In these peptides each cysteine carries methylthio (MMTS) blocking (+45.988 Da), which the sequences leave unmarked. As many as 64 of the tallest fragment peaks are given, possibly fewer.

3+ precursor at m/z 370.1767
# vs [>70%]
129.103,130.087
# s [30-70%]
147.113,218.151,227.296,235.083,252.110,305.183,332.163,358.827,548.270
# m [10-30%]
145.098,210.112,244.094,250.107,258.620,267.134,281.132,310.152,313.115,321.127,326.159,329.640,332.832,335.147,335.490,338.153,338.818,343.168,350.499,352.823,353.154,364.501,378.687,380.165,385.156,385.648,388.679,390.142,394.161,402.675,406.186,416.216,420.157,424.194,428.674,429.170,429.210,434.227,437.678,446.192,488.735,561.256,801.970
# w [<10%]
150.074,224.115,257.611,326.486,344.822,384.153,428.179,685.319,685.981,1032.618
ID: NHTAHNQ(+0.98)SAK
Conf.: very likely
Other contenders: none
Modifications: deamidation on Q7; Chemical formula: C44H69N17O17; Calculated monoisotopic mass: 1107.5057 Da; Bonds covered: 9 of 9; Stretches of unproven order: none
Identified fragments: y1-H2O = 129.10 | y1-NH3 = 130.09 | y1 = 147.11 | y2 = 218.15 | a2 = 224.12 | b2-NH3 = 235.08 | internal NQ(+0.98) = 244.09 | b2 = 252.11 | b5++ = 281.13 | y3 = 305.18 | internal HTA = 310.15 | b6-NH3++ = 329.64 | y9+++ = 332.16 | b3-H2O = 335.15 | b6++ = 338.15 | y6++ = 343.17 | b3 = 353.15 | precursor-NH3+++ = 364.50 | y7++ = 378.69 | b7-NH3++ = 394.16 | b7++ = 402.68 | b4-H2O = 406.19 | y4-H2O = 416.22 | b4 = 424.19 | y8++ = 429.21 | y4 = 434.23 | b8-NH3++ = 437.68 | b8++ = 446.19 | y9-H2O++ = 488.74 | y5 = 548.27 | b5 = 561.26

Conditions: Sample from Arabidopsis thaliana. Conditions of this sample: strain: Col-0; material: seedlings, 7-day-old; extract: streptavidin pull-down of biotinylated proteins, on-bead trypsin digest. Protease: trypsin. The spectra come from Orbitrap Exploris 480, and fragmentation was by HCD.